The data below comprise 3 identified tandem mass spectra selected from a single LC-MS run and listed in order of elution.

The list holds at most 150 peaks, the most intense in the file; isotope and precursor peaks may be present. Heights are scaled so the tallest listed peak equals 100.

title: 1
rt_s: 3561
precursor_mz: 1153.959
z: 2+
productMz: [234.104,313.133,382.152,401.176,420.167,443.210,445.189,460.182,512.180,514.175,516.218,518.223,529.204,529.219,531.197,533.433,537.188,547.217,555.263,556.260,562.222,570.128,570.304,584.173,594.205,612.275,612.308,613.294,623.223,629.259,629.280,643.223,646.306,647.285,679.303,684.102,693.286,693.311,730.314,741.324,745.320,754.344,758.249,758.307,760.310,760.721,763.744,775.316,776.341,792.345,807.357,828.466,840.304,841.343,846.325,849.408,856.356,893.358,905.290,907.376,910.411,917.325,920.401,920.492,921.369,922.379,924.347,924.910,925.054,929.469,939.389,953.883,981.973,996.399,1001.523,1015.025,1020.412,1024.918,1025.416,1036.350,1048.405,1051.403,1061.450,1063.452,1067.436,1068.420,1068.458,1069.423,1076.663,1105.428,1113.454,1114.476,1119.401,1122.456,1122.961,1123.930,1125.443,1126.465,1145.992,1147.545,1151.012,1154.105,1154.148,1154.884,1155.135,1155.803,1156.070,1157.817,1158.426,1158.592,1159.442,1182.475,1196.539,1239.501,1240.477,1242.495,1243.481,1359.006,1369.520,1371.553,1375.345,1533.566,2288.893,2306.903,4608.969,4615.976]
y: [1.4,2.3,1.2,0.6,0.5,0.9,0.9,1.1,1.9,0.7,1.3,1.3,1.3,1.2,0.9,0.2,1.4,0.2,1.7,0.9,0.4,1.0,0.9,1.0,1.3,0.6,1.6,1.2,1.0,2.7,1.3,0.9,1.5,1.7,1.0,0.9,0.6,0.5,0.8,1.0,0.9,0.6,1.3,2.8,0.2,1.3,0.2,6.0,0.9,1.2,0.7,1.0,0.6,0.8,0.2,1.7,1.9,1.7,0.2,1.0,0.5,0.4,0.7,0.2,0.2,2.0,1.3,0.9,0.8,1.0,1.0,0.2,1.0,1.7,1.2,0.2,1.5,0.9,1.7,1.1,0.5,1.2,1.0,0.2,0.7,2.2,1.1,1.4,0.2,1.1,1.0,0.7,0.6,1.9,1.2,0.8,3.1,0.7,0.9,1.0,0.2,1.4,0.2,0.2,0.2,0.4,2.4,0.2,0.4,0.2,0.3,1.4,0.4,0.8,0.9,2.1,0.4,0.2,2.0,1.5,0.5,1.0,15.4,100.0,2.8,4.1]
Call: QMASEVEYEDGPDDEGNM[+15.9949]FK
Probability correct: 90%
Intensity explained: 55%
Cleavages seen: 10 of 19
Order taken from the database: Q1-E5, V6-E7, P12-D13, N17-K20
Peak identities:
2306.90: precursor
775.32: b7
1125.44: y10
758.31: b7-NH3
629.26: b6-NH3
313.13: b3-H2O
1068.42: y9
1369.52: y12
856.36: y7
555.26: y4
1069.42: y9 iso1
1182.48: b10
529.20: b5-H2O
1051.40: y9-NH3
907.38: y8-CH4SO
741.32: y6
1061.45: y10-CH4SO
1240.48: y11
1239.50: b11
1067.44: b9
612.28: y5
547.22: b5
921.37: b8-NH3

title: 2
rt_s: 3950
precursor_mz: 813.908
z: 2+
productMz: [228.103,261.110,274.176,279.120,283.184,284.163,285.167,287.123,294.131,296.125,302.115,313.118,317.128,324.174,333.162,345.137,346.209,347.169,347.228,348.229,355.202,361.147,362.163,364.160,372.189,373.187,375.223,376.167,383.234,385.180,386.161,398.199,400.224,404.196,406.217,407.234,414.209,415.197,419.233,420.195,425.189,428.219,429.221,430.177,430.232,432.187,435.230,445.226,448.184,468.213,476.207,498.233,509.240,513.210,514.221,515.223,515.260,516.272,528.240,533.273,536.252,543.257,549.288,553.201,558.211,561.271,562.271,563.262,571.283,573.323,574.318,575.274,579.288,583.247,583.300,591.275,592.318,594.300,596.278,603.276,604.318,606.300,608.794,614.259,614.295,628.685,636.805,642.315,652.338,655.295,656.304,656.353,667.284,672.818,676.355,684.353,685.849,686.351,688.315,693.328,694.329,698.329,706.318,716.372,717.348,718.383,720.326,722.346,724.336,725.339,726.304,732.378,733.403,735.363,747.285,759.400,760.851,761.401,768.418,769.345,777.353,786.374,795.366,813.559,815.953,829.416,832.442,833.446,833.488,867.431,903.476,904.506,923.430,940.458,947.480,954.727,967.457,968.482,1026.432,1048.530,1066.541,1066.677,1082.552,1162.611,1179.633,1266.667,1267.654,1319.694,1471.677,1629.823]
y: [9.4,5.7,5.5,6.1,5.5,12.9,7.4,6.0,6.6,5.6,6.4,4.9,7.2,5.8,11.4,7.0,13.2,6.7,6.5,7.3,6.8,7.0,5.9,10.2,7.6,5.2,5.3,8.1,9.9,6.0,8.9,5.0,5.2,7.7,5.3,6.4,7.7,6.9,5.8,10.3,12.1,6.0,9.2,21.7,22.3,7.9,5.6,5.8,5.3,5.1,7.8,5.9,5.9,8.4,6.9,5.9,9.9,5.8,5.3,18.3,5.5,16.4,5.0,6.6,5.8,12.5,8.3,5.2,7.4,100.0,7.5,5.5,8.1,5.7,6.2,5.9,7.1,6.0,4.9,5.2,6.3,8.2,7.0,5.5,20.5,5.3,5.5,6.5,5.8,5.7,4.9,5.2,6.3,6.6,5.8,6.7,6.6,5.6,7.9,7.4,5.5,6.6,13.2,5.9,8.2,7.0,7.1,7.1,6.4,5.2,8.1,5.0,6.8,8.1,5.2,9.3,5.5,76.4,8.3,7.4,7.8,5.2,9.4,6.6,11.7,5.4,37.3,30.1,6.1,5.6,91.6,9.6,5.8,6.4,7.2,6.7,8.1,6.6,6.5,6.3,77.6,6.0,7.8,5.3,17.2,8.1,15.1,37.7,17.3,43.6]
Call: GAMTSLYAATSPEISK
Probability correct: 99%
Intensity explained: 38%
Cleavages seen: 10 of 15
Order taken from the database: G1-M3, P12-E13, I14-K16
Peak identities:
573.32: y5
903.48: y9
1066.54: y10
761.40: y7
832.44: y8
833.45: y8 iso1
430.18: b5-H2O
533.27: a6
1179.63: y11
543.26: b6-H2O
706.32: b7-H2O
561.27: b6
795.37: b8
562.27: b6 iso1
967.46: b10
1266.67: y12
777.35: b8-H2O
361.15: b4
684.35: y13^2+
347.23: y3
724.34: b7
1048.53: y10-H2O
448.18: b5
1162.61: y11-NH3
725.34: b7 iso1

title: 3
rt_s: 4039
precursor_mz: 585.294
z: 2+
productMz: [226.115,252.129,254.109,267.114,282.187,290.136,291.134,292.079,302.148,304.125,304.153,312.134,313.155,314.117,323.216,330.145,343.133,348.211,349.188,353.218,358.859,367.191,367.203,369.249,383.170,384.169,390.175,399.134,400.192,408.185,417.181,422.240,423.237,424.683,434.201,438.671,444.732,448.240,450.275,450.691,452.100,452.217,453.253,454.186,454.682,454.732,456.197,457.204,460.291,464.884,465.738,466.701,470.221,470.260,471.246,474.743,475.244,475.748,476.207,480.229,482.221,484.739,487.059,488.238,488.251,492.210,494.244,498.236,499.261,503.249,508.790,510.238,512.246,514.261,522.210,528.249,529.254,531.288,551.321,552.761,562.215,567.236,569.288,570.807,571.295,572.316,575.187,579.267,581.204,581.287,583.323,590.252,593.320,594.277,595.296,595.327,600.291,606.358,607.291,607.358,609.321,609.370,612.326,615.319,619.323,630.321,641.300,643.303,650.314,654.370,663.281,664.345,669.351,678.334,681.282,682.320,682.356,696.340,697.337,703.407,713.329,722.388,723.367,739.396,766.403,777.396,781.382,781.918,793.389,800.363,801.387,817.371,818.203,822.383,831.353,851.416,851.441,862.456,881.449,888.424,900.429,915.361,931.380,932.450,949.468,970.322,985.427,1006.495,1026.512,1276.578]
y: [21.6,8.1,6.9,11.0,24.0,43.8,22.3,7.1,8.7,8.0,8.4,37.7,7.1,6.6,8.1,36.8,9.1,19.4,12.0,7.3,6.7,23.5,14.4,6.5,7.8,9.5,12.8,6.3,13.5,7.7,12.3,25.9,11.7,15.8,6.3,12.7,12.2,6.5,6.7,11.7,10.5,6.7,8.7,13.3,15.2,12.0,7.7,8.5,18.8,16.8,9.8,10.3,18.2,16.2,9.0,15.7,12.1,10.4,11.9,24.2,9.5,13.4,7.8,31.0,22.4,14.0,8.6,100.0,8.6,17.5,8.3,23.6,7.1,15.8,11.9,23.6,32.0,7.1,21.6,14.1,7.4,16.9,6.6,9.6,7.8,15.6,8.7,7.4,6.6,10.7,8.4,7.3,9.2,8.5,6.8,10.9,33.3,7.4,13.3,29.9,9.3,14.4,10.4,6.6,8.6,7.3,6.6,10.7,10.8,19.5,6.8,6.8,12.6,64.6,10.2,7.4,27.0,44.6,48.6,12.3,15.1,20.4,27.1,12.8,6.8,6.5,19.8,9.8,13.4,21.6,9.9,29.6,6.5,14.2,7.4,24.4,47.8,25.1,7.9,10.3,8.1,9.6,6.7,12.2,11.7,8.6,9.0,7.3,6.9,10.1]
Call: ALPAPTMPTPSS
Probability correct: 90%
Intensity explained: 12%
Cleavages seen: 6 of 11
Order taken from the database: A1-P3, P8-T9, P10-S12
Peak identities:
290.14: y3
488.24: y5
817.37: y8
682.36: b7
862.46: b9-H2O
282.19: b3
551.32: b6
654.37: a7
470.22: y5-H2O
888.42: y9
353.22: b4
664.35: b7-H2O
450.28: b5

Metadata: Species: Schizosaccharomyces pombe 927. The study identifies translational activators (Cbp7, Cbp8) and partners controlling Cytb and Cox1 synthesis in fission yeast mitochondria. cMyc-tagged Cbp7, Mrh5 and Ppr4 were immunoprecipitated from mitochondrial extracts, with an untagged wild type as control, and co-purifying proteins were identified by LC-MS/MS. Anti-cMyc immunoprecipitation from mitochondria (Mg2+), short SDS-PAGE migration, Coomassie staining, in-gel trypsin digestion; nanoElute C18 Aurora column 100 min gradient, timsTOF Pro PASEF DDA, m/z 100-1700. Conditions of this sample: material: mitochondria; extract: anti-cMyc immunoprecipitate. Cleaved with trypsin. Source instrument: timsTOF Pro.